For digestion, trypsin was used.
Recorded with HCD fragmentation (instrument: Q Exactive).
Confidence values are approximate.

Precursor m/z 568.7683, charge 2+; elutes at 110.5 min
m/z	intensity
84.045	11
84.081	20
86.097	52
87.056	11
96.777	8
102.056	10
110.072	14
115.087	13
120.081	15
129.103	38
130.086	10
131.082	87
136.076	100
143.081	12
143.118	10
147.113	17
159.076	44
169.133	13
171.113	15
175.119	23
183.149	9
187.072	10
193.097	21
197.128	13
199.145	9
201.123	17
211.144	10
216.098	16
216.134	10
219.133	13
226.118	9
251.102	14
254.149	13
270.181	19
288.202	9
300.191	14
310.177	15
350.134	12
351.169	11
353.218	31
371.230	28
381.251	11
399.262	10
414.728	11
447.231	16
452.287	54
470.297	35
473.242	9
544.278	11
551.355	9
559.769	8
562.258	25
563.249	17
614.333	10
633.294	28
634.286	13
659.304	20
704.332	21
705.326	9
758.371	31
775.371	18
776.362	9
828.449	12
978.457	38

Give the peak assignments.
147.113 -> y1; 310.177 -> y2; 473.242 -> y3; 544.278 -> y4; 659.304 -> y5; 758.371 -> y6; 978.457 -> y8; 159.076 -> b2; 216.098 -> b3; 129.103 -> y1-18; 130.086 -> y1-17; 131.082 -> a2; 350.134 -> int(DAY); 84.081 -> Imm-K-17; 136.076 -> Imm-Y

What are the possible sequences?
SAGYVDAYYK 99%

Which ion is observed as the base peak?
That peak, m/z 136.076, is Imm-Y: the immonium ion of tyrosine.

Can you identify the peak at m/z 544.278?
Peak m/z 544.278 -> y4: the last 4 residues (AYYK), charge 1+.

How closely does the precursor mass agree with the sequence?
The error is +3.0 ppm, given a calculated m/z of 568.7666.